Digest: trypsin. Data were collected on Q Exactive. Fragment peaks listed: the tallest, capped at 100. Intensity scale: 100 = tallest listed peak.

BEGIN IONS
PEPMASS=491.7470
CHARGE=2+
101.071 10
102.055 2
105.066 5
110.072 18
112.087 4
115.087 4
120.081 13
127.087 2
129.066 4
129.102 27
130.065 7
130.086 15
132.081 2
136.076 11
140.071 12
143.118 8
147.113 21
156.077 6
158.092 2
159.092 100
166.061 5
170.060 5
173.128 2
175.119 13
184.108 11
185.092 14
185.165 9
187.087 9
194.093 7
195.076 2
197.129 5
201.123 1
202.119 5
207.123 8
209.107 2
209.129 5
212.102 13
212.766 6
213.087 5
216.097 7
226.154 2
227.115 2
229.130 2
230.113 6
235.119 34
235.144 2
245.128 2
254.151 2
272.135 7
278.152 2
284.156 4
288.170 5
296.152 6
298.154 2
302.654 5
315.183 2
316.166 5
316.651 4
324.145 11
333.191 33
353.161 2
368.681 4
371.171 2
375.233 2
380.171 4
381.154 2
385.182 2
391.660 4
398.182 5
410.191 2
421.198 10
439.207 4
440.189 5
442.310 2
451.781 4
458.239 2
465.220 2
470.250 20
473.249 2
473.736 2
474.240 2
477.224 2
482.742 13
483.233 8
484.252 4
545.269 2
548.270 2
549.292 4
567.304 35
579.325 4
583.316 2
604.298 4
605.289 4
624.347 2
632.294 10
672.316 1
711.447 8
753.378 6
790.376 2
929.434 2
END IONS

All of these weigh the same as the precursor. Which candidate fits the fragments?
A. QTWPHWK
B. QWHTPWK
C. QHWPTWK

A, sequence QTWPHWK. Matches among the b and y ions: 7 for A, 2 for B and 2 for C.

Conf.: 99%
Peak assignments: 159.09 is imm. W | 567.30 is y4 | 235.12 is int PH | 333.19 is y2 | 129.10 is y1-H2O | 147.11 is y1 | 470.25 is y3 | 110.07 is imm. H | 130.09 is y1-NH3 | 482.74 is prec-H2O++ | 212.10 is b2-H2O | 324.15 is int HW | 632.29 is b5-H2O | 421.20 is int WPH | 101.07 is a1 | 483.23 is prec-NH3++ | 207.12 is int PH-CO | 230.11 is b2 | 753.38 is y5 | 296.15 is int HW-CO | 202.12 is a2 | 213.09 is b2-NH3 | 316.17 is y2-NH3 | 398.18 is b3-H2O | 549.29 is y4-H2O | 284.16 is y4++ | 316.65 is b5-H2O++ | 368.68 is y5-NH3++ | 315.18 is y2-H2O